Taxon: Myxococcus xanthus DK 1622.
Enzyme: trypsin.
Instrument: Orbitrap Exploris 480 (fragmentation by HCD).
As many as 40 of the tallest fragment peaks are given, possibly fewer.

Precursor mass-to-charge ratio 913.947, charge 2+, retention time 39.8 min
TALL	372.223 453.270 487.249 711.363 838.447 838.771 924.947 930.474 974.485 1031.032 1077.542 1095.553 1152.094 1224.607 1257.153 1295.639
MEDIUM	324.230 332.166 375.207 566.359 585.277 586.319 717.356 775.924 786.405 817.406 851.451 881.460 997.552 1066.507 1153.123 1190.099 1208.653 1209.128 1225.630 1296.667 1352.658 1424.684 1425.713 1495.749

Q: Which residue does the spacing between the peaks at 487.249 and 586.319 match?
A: Peak-to-peak difference 99.070; matches valine (V), residue mass 99.068.

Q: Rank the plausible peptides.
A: SLMAEAFFNVMVDPQK, 99%

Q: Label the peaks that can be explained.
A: 332.166 b3; 372.223 y3; 487.249 y4; 585.277 b6-H2O; 586.319 y5; 717.356 y6; 930.474 y8; 1077.542 y9; 1224.607 y10; 1295.639 y11; 1424.684 y12; 1495.749 y13

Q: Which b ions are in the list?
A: b3.

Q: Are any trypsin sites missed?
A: Missed sites: 0.